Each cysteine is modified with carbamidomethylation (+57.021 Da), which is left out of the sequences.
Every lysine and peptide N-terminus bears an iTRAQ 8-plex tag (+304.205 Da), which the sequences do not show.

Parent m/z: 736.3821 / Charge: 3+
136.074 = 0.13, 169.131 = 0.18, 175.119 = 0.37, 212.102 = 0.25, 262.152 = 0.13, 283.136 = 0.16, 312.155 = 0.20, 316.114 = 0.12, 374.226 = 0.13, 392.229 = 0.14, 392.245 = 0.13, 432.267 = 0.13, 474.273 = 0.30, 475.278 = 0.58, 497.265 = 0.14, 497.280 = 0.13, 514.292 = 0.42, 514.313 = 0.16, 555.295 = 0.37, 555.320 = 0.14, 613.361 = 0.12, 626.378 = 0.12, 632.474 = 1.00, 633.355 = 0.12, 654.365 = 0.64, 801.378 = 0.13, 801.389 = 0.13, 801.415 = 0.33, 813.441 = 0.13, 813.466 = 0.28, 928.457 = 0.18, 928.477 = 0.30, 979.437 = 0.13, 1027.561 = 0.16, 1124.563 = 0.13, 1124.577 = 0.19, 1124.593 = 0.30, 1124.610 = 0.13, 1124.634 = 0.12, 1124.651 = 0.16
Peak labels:
175.119 y1 +R
514.292 y4 +PLE
613.361 y5 +V
813.441 y7 +EA
928.477 y8 +D
1027.561 y9 +V
1124.593 y10 +P
392.245 b1 +S
654.365 b3 +YV
801.415 b4 +M(ox)
497.265 y4-NH3
626.378 a3
312.155 int(PVD)
316.114 int(DEA)
136.074 immonium Y
Top candidate: SYVM(ox)PNAPVDEAVPLER (almost certain)
Modified residues: oxidation on M4 | Elemental formula: C90[13C]7H155N24[15N]O31S | Calculated monoisotopic mass: 2206.1247 Da | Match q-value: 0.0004 | Protein's organism: Felis catus | Precursor neutral mass: 2206.124 Da | Stretches of unproven order: Y2-V3, P5-A7, E11-A12, P14-E16

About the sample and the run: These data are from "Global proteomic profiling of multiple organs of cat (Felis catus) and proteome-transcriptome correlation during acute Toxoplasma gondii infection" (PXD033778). The sample comes from Felis catus. enzyme=trypsin. The mass spectrometer used for acquisition was TripleTOF 5600.